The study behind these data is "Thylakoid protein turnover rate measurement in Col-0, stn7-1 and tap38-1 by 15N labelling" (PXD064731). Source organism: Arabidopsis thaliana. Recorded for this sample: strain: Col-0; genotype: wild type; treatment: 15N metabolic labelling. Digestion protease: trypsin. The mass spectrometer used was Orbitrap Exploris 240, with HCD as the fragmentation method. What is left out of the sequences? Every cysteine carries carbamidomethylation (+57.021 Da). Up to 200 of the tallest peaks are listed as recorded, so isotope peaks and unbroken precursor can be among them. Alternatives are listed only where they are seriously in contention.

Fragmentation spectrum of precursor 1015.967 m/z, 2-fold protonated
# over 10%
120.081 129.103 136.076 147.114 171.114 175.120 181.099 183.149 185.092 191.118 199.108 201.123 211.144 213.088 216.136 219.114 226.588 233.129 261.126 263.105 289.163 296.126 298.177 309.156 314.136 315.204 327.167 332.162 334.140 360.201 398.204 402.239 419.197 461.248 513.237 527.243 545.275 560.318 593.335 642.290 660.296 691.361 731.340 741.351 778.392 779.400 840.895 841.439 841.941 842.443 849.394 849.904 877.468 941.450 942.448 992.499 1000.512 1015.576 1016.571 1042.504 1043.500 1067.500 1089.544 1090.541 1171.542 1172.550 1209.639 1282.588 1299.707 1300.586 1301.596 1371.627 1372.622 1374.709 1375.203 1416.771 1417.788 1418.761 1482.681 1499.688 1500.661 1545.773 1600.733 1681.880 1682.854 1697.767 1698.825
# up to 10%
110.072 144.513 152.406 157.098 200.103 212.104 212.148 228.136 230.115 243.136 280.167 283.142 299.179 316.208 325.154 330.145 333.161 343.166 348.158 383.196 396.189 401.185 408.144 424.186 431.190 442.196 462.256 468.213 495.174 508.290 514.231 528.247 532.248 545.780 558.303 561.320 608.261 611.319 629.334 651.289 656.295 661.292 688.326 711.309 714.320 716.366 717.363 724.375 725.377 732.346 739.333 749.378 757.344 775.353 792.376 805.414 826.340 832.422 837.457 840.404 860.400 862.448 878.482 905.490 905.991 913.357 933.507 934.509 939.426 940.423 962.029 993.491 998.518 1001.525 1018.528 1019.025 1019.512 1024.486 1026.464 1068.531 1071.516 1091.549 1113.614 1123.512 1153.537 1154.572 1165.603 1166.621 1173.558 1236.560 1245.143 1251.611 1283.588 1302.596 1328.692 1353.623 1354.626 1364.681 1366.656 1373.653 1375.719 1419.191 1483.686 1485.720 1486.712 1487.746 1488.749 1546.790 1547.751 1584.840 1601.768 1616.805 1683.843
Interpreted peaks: 1371.627 y(12), 1300.586 y(11), 1171.542 y(10), 1042.504 y(9), 778.392 y(7), 461.248 y(4), 1372.622 y(12) isotope, 941.450 y(8), 327.167 int(PTQ), 849.394 y(15)++, 1301.596 y(11) isotope, 191.118 a(2), 1499.688 y(13), 175.120 y(1), 1172.550 y(10) isotope, 309.156 int(PTQ-H2O), 1043.500 y(9) isotope, 334.140 b(3), 120.081 immonium F, 560.318 y(5), 398.204 int(PTQA), 691.361 y(6), 136.076 immonium Y, 219.114 b(2), 840.895 y(15)-NH3++, 199.108 int(PT), 360.201 y(3), 1697.767 y(15), 731.340 b(7), 171.114 int(PT-CO), 185.092 int(N(+0.98)P-CO), 1600.733 y(14), 660.296 b(6), 201.123 int(VT), 942.448 y(8) isotope, 289.163 y(2), 314.136 int(N(+0.98)PT), 419.197 int(SMVT), 779.400 y(7) isotope, 213.088 int(N(+0.98)P), 296.126 int(N(+0.98)PT-H2O), 263.105 int(FN(+0.98)), 181.099 int(PT-H2O), 513.237 y(9)-NH3++, 741.351 y(13)-H2O++, 642.290 b(6)-H2O, 1282.588 y(11)-H2O, 656.295 int(PTQAEE), 1353.623 y(12)-H2O, 442.196 int(N(+0.98)PTQ), 732.346 b(7) isotope, 230.115 int(TQ), 1354.626 y(12)-H2O isotope, 1302.596 y(11) 2nd isotope, 514.231 b(5)-H2O, 200.103 int(QA), 1153.537 y(10)-H2O, 212.104 int(TQ-H2O), 462.256 y(4) isotope, 714.320 b(7)-NH3, 1024.486 y(9)-H2O, 1283.588 y(11)-H2O isotope, 532.248 b(5), 431.190 b(4), 1173.558 y(10) 2nd isotope, 561.320 y(5) isotope
What it could be:
* AFN(+0.98)PTQAEETYSMVTANR (99%)
Modifications: deamidation on N3 | Chemical formula: C86H131N23O32S | Monoisotopic mass: 2029.9051 Da | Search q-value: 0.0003 | Protein's organism: Arabidopsis thaliana | Stretches of unproven order: A1-F2